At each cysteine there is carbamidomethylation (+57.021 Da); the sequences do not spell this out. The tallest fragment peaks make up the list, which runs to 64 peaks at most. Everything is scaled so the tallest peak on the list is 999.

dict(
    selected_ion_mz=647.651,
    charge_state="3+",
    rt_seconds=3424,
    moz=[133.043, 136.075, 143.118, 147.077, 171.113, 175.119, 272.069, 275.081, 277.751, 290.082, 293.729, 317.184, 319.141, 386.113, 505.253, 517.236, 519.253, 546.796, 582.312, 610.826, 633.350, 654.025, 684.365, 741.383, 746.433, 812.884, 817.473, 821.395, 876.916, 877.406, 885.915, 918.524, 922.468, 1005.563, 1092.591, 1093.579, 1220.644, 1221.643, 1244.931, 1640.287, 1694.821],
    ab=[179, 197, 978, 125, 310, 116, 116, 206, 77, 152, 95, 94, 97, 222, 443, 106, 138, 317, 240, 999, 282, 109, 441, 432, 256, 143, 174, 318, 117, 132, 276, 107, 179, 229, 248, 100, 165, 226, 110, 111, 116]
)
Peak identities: y1 +R at 175.119, y4 +GIC at 505.253, y5 +K at 633.350, y5++ at 317.184, y6 +L at 746.433, y7 +A at 817.473, y8 +T at 918.524, y9 +S at 1005.563, y10 +S at 1092.591, y10++ at 546.796, y11++ +A at 582.312, y12 +G at 1220.644, y12++ at 610.826, y13++ +F at 684.365, y14++ +N at 741.383, y15++ +C at 821.395, y16++ +E at 885.915, b2 +GL at 171.113, y15-NH3++ at 812.884, y16-H2O++ at 876.916, y16-NH3++ at 877.406, a2 at 143.118, internal EC-H2O at 272.069, internal CN at 275.081, internal EC at 290.082, internal NFG at 319.141, imm C(cam) at 133.043, y12 13C at 1221.643
Top candidate: GLECNFGASSTALKGICR
Assignment confidence: firm
Other contenders: none found
PTMs: only the fixed ones
Chemical formula: C80H133N25O27S2
Theoretical neutral mass: 1939.9244 Da
From protein: CCN family member 1 (Ccn1, P18406)
Position in protein: 75-92
Protein's organism: Mus musculus
Residues whose order the peaks leave open: G1-L2, G15-C17

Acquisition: The biological material was derived from Mus musculus. Protein cleavage by trypsin. The instrument was Q Exactive, and the fragmentation method was HCD.